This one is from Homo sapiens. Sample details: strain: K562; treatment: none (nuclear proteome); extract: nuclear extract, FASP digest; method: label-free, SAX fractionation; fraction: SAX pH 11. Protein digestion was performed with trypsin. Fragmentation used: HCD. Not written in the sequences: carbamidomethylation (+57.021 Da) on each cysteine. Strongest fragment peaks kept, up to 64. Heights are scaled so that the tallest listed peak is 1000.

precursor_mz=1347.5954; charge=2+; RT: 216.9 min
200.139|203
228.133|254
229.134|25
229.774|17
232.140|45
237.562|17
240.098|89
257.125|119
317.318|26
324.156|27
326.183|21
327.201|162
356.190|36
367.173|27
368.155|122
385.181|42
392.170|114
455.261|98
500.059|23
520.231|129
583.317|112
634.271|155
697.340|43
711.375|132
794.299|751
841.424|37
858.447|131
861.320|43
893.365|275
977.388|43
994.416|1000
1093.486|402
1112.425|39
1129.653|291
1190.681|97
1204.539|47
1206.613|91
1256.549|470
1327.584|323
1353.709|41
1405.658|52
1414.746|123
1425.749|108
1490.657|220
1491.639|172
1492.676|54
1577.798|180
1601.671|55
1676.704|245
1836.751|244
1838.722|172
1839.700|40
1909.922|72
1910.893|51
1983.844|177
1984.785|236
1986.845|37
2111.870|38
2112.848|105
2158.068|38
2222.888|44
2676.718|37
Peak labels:
- 232.14: y2
- 392.17: y3
- 520.23: y4
- 634.27: y5
- 794.30: y6
- 893.37: y7
- 994.42: y8
- 1093.49: y9
- 1256.55: y10
- 1327.58: y11
- 1490.66: y12
- 1676.70: y14
- 1836.75: y15
- 2111.87: y17
- 228.13: b2
- 327.20: b3
- 455.26: b4
- 583.32: b5
- 711.38: b6
- 858.45: b7
- 1204.54: b10
- 977.39: y8-17
- 1601.67: y13-18
- 2222.89: y18-17
- 841.42: b7-17
- 200.14: a2
- 257.13: QQ internal
- 356.19: VQQ internal
- 385.18: QQQ internal
Best candidate: NIVQQQFCGEYAYVTVCNQCGR [99%]
Molecular formula: C113H172N34O37S3
Precursor error: -0.8 ppm
Matched intensity: 69%
Protein: Ubiquitin carboxyl-terminal hydrolase 48 (USP48, Q86UV5)
Precursor neutral mass: 2693.176 Da